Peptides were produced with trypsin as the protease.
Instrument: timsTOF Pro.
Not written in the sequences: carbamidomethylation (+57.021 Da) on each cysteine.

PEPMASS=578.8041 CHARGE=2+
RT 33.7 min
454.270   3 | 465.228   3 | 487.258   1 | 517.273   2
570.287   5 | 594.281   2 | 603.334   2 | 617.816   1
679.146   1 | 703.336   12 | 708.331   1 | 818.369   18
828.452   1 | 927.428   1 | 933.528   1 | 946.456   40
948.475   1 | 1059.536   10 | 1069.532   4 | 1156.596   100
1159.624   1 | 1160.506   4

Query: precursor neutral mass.
A neutral mass of 1155.594 Da follows from (m/z − 1.00728) × 2.

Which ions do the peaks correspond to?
{"b_4+": 454.270, "y_8-NH3++": 465.228, "y_4+": 517.273, "prec-NH3++": 570.287, "y_6+": 703.336, "y_7+": 818.369, "y_8+": 946.456, "y_9+": 1059.536, "prec+": 1156.596}

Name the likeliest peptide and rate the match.
PIKDGENIDR
ID confidence: firm

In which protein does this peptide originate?
Small ribosomal subunit protein bS21 (rpsU, A5FIL0), residues 5 to 14.